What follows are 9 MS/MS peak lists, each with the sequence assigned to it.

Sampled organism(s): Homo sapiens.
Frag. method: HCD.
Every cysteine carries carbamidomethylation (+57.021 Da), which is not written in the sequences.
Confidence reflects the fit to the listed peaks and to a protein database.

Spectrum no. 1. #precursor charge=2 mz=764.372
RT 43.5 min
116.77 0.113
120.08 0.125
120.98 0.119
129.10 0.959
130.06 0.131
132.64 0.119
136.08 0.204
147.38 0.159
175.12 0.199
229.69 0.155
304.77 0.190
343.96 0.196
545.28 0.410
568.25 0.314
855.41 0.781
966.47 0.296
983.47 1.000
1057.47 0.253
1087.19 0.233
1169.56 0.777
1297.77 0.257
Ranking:
* ETKWQFYQNQR, high
Peak labels: {"120.08": "imm(F)", "136.08": "imm(Y)", "175.12": "y1", "545.28": "b4", "855.41": "y6", "966.47": "y7-17", "983.47": "b7", "1169.56": "y8"}

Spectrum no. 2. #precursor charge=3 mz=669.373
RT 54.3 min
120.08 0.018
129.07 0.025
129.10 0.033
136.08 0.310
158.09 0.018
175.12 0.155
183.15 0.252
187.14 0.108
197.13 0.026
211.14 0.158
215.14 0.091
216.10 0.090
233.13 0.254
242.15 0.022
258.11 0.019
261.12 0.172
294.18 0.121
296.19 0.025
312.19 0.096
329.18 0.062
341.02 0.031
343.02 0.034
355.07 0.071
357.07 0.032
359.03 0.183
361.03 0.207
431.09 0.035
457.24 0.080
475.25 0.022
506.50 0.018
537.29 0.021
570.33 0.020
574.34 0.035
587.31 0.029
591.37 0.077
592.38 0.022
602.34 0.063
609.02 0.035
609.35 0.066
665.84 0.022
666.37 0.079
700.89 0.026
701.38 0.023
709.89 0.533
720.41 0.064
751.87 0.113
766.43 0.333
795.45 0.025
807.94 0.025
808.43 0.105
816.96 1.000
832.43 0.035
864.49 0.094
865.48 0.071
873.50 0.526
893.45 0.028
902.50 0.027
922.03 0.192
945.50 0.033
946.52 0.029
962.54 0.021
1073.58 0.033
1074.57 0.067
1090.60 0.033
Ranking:
* YPLTISQLQIEEFRRL, high
Peak labels: {"120.08": "imm(F)", "136.08": "imm(Y)", "183.15": "internal PL-28", "187.14": "internal LT-28", "197.13": "internal LT-18", "211.14": "internal PL", "215.14": "internal LT", "216.10": "internal SQ", "233.13": "a2", "242.15": "internal QL", "261.12": "b2", "294.18": "internal PLT-18", "296.19": "y4^2", "312.19": "internal PLT", "329.18": "internal ISQ", "457.24": "b4-18", "475.25": "b4", "537.29": "y8-17^2", "570.33": "b5-18", "574.34": "y4-17", "591.37": "y4", "602.34": "y9^2", "666.37": "y10^2", "700.89": "y11-18^2", "701.38": "y11-17^2", "709.89": "y11^2", "720.41": "y5", "766.43": "y12^2", "807.94": "y13-18^2", "808.43": "y13-17^2", "816.96": "y13^2", "832.43": "y6-17", "864.49": "y14-18^2", "873.50": "y14^2", "922.03": "y15^2", "945.50": "y7-17", "962.54": "y7", "1073.58": "y8-17", "1090.60": "y8"}

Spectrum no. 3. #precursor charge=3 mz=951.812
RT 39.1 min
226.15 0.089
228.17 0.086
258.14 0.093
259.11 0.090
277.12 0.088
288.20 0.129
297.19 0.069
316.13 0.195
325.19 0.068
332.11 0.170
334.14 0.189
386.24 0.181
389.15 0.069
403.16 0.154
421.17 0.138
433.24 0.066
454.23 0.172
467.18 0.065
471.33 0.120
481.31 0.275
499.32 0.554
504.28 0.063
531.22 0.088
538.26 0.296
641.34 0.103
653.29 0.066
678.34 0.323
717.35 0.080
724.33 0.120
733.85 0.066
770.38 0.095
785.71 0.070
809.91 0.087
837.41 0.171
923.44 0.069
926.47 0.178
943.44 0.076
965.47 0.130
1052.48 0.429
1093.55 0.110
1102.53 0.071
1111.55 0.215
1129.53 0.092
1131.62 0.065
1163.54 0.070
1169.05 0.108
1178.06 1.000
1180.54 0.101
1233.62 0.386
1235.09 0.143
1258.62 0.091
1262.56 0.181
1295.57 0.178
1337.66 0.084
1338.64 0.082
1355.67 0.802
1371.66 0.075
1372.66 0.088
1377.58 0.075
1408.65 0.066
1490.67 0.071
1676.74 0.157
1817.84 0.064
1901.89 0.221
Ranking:
* TGVKLPGGLEPKGELDCHQLADSFRE, high
Peak labels: {"258.14": "b3", "325.19": "internal LPGG", "386.24": "b4", "421.17": "internal ADSF", "454.23": "internal PGGLE", "471.33": "a5", "481.31": "b5-18", "499.32": "b5", "538.26": "y4", "653.29": "y5", "724.33": "y6", "837.41": "y7", "965.47": "y8", "1102.53": "y9", "1129.53": "y20^2", "1169.05": "y21-18^2", "1178.06": "y21^2", "1262.56": "y10", "1377.58": "y11", "1490.67": "y12", "1676.74": "y14", "1901.89": "y16"}

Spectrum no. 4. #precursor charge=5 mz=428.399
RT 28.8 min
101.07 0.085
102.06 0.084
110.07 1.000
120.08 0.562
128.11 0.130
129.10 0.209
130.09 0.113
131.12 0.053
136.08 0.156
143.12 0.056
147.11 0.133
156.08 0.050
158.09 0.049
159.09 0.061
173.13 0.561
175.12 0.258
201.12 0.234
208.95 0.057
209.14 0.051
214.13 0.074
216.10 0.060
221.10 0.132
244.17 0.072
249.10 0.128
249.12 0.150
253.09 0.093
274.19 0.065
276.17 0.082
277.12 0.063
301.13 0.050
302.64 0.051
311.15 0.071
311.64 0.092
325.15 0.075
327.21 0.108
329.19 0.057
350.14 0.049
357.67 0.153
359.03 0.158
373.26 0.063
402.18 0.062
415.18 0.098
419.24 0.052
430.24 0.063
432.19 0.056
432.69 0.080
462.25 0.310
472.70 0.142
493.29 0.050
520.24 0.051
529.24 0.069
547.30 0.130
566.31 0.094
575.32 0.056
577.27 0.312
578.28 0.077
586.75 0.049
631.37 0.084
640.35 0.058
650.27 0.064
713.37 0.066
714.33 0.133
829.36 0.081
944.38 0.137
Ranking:
* SIQHTYHVDIN[Deamidated]DHDWTR, high
Peak labels: {"101.07": "imm(Q)", "110.07": "imm(H)", "136.08": "imm(Y)", "158.09": "y1-17", "159.09": "imm(W)", "173.13": "a2", "175.12": "y1", "201.12": "b2", "253.09": "internal DH", "276.17": "y2", "301.13": "internal YH", "357.67": "y5^2", "402.18": "internal HTY", "415.18": "y6^2", "462.25": "y3", "472.70": "y7^2", "520.24": "y8-18^2", "529.24": "y8^2", "577.27": "y4", "586.75": "y9^2", "714.33": "y5", "829.36": "y6", "944.38": "y7"}

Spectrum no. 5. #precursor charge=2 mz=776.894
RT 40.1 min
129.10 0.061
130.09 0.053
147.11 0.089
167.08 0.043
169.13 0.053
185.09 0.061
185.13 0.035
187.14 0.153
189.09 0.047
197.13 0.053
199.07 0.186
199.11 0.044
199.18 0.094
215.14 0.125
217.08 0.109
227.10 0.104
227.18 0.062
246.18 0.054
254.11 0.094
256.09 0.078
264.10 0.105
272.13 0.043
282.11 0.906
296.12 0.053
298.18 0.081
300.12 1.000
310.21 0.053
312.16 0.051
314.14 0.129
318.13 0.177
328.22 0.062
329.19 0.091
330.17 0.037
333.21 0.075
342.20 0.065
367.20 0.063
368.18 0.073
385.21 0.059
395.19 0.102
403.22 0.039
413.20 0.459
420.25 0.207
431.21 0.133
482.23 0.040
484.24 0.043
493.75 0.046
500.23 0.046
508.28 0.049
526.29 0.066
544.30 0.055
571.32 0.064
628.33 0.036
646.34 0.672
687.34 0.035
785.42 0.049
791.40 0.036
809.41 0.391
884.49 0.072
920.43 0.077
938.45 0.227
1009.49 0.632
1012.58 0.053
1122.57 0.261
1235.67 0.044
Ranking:
* DTTLLAEYPESSVK, high
Peak labels: {"129.10": "y1-18", "130.09": "y1-17", "147.11": "y1", "185.13": "internal LA", "187.14": "internal TL-28", "189.09": "a2", "197.13": "internal TL-18", "199.07": "b2-18", "199.11": "internal PE-28", "199.18": "internal LL-28", "215.14": "internal TL", "217.08": "b2", "227.10": "internal PE", "227.18": "internal LL", "246.18": "y2", "296.12": "internal PES-18", "300.12": "b3-18", "310.21": "internal TLL-18", "314.14": "internal PES", "318.13": "b3", "328.22": "internal TLL", "333.21": "y3", "403.22": "y4-17", "413.20": "b4-18", "420.25": "y4", "431.21": "b4", "500.23": "internal PESSV", "526.29": "b5-18", "544.30": "b5", "628.33": "y6-18", "646.34": "y6", "791.40": "y7-18", "809.41": "y7", "920.43": "y8-18", "938.45": "y8", "1009.49": "y9", "1122.57": "y10", "1235.67": "y11"}

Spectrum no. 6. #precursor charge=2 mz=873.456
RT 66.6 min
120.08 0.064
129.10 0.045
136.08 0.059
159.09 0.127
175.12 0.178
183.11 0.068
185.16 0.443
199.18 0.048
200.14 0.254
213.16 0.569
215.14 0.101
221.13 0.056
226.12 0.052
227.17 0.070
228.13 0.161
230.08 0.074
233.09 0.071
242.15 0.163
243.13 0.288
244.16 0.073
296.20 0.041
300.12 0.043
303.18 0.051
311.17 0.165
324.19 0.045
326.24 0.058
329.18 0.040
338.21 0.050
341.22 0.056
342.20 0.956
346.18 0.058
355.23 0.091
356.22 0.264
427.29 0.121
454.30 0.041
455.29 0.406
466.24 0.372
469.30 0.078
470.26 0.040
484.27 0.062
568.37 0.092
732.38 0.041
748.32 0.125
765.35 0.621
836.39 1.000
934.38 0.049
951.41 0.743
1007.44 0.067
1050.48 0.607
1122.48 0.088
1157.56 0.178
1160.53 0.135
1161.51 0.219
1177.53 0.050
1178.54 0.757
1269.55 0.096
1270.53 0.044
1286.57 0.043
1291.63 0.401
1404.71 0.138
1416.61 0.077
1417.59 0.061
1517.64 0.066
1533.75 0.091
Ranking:
* VIELLQVDAPSDYQR, high
Peak labels: {"136.08": "imm(Y)", "175.12": "y1", "185.16": "a2", "199.18": "internal LL-28", "200.14": "internal QV-28", "213.16": "b2", "215.14": "internal IE-28", "227.17": "internal LL", "228.13": "internal QV", "242.15": "internal LQ", "243.13": "internal IE", "300.12": "internal PSD", "303.18": "y2", "324.19": "b3-18", "338.21": "internal IEL-18", "341.22": "internal LQV", "342.20": "b3", "355.23": "internal LLQ", "356.22": "internal IEL", "427.29": "a4", "454.30": "internal LLQV", "455.29": "b4", "466.24": "y3", "469.30": "internal IELL", "484.27": "internal ELLQ", "568.37": "b5", "748.32": "y6-17", "765.35": "y6", "836.39": "y7", "934.38": "y8-17", "951.41": "y8", "1050.48": "y9", "1160.53": "y10-18", "1161.51": "y10-17", "1178.54": "y10", "1291.63": "y11", "1404.71": "y12", "1533.75": "y13"}

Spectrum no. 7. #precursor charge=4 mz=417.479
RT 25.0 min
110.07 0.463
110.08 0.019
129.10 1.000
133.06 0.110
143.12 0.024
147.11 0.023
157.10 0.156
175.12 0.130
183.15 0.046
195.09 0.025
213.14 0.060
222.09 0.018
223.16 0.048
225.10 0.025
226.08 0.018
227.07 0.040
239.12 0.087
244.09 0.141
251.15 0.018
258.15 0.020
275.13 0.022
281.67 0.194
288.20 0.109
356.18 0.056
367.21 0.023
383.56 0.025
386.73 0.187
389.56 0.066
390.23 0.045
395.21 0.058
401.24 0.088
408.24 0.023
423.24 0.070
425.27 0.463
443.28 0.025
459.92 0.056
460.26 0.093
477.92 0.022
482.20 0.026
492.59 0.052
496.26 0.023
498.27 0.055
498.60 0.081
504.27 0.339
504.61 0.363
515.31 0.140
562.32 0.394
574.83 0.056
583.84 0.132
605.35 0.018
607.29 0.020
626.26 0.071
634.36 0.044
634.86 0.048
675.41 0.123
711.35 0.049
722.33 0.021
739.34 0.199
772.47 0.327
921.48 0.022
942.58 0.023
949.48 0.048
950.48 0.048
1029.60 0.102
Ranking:
* GVDQTHSGLPLHHIR, high
Peak labels: {"110.07": "imm(H)", "129.10": "a2", "157.10": "b2", "175.12": "y1", "213.14": "y3^2", "223.16": "internal LH-28", "225.10": "internal HS", "239.12": "internal TH", "244.09": "internal DQ", "251.15": "internal LH", "258.15": "internal SGL", "275.13": "internal HH", "281.67": "y4^2", "288.20": "y2", "386.73": "y6^2", "389.56": "y10^3", "395.21": "internal HSGL", "408.24": "y3-17", "423.24": "y11^3", "425.27": "y3", "443.28": "y7^2", "482.20": "internal DQTH", "498.27": "b14^3", "498.60": "b14^3 iso1", "504.27": "y13^3", "504.61": "y13^3 iso1", "515.31": "y9^2", "562.32": "y4", "574.83": "y10-18^2", "583.84": "y10^2", "634.36": "y11^2", "634.86": "y11^2 iso1", "675.41": "y5", "772.47": "y6", "942.58": "y8", "1029.60": "y9"}

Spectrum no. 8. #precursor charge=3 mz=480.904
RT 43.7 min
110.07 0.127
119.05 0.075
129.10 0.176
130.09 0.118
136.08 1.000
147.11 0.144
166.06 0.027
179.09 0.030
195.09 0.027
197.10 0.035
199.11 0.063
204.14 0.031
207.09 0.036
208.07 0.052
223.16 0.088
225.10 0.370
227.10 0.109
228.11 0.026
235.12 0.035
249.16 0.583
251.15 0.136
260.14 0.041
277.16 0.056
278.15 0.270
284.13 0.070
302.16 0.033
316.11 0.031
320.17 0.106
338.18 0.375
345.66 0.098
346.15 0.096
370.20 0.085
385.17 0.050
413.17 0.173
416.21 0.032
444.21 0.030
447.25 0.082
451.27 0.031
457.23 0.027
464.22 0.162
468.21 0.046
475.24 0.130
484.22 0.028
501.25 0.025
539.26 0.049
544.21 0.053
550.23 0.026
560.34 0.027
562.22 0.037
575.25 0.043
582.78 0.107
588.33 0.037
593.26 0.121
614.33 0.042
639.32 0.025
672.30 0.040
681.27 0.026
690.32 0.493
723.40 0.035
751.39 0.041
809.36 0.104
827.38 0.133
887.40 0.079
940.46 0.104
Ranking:
* YLSHLHPEGEMK, high
Peak labels: {"110.07": "imm(H)", "129.10": "y1-18", "130.09": "y1-17", "136.08": "imm(Y)", "147.11": "y1", "197.10": "internal SH-28", "199.11": "internal PE-28", "207.09": "internal SH-18", "223.16": "internal HL-28", "225.10": "internal SH", "227.10": "internal PE", "235.12": "internal HP", "249.16": "a2", "251.15": "internal HL", "260.14": "y2-18", "277.16": "b2", "278.15": "y2", "284.13": "internal PEG", "316.11": "internal EGE", "320.17": "internal LSH-18", "338.18": "internal LSH", "345.66": "y6^2", "413.17": "internal PEGE", "451.27": "internal LSHL", "464.22": "y4", "475.24": "internal SHLH", "501.25": "b4", "539.26": "y9^2", "544.21": "internal PEGEM", "575.25": "y5-18", "582.78": "y10^2", "593.26": "y5", "614.33": "b5", "639.32": "y11^2", "672.30": "y6-18", "690.32": "y6", "723.40": "a6", "751.39": "b6", "809.36": "y7-18", "827.38": "y7", "940.46": "y8"}

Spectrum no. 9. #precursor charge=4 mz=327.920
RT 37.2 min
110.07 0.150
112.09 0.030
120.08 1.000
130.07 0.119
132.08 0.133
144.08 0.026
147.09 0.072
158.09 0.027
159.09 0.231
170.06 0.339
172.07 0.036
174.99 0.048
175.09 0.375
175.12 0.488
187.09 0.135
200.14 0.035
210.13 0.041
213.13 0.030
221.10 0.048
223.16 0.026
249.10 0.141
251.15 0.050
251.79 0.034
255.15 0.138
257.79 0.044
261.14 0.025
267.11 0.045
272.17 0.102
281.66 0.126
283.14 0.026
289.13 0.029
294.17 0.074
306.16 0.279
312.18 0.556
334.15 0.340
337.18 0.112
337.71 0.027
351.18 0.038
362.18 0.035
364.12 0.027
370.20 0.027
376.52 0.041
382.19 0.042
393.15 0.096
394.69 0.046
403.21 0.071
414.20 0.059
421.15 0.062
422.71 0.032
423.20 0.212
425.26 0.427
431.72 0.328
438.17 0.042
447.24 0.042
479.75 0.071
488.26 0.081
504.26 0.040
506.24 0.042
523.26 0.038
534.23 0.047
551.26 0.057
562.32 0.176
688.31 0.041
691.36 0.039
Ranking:
* FWLGNEHIHR, high
Peak labels: {"110.07": "imm(H)", "112.09": "imm(R-17)", "120.08": "imm(F)", "158.09": "y1-17", "159.09": "imm(W)", "172.07": "internal GN", "175.12": "y1", "213.13": "y3^2", "223.16": "internal HI-28", "249.10": "internal EH-18", "251.15": "internal HI", "267.11": "internal EH", "281.66": "y4^2", "294.17": "y2-18", "306.16": "a2", "312.18": "y2", "334.15": "b2", "337.18": "y5-18^2", "394.69": "y6-17^2", "403.21": "y6^2", "414.20": "internal LGNE", "422.71": "y7-18^2", "423.20": "y7-17^2", "425.26": "y3", "431.72": "y7^2", "438.17": "internal GNEH", "447.24": "b3", "479.75": "y8-17^2", "488.26": "y8^2", "504.26": "b4", "562.32": "y4", "691.36": "y5"}